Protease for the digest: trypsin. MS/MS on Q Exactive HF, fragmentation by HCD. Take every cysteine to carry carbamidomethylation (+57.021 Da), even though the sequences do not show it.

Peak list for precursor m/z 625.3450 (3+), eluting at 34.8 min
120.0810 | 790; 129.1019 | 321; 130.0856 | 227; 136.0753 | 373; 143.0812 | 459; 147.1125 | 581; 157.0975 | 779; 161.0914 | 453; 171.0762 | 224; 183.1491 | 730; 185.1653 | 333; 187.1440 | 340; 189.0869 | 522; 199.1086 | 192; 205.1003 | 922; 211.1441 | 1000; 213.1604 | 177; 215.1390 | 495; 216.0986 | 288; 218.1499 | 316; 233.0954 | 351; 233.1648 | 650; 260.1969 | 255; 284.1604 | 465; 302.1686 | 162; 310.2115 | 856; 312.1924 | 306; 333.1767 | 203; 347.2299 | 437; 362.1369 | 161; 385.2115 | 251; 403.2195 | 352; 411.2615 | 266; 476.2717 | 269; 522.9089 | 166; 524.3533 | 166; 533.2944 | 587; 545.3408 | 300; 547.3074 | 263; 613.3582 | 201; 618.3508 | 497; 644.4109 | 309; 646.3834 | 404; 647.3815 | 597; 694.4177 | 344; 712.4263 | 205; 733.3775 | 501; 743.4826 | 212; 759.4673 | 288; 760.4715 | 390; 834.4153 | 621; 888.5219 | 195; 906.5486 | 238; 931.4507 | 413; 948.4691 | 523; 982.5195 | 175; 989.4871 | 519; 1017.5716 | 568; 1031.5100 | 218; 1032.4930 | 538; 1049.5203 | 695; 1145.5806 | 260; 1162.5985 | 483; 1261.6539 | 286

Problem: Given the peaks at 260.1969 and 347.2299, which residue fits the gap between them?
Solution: The observed gap, 87.0330, agrees with the residue mass of serine (S), 87.0320.

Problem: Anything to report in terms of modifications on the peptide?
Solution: None to report.

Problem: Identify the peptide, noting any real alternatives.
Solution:
1. STITPIVITNTDAAESIK	99%

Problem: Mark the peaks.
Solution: [(310.2115, "int. PIV"), (1049.5203, "y10"), (834.4153, "y8"), (147.1125, "y1"), (1032.4930, "y10-NH3"), (948.4691, "y9"), (189.0869, "b2"), (733.3775, "y7"), (618.3508, "y6"), (1162.5985, "y11"), (284.1604, "b3-H2O"), (161.0914, "a2"), (347.2299, "y3"), (931.4507, "y9-NH3"), (403.2195, "b4"), (694.4177, "b7-H2O"), (129.1019, "y1-H2O"), (312.1924, "int. ITP"), (1261.6539, "y12"), (476.2717, "y4"), (411.2615, "int. TPIV"), (547.3074, "y5"), (1145.5806, "y11-NH3"), (260.1969, "y2"), (385.2115, "b4-H2O"), (130.0856, "y1-NH3"), (171.0762, "b2-H2O"), (1031.5100, "y10-H2O"), (712.4263, "b7"), (613.3582, "b6"), (302.1686, "b3")]

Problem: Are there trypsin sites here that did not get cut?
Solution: No.

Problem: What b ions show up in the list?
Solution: b2, b3, b4, b6 and b7.

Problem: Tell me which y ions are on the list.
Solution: y1, y2, y3, y4, y5, y6, y7, y8, y9, y10, y11 and y12.

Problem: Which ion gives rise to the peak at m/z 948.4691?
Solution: What appears at m/z 948.4691 is y9, namely the last 9 residues (NTDAAESIK), charge 1+.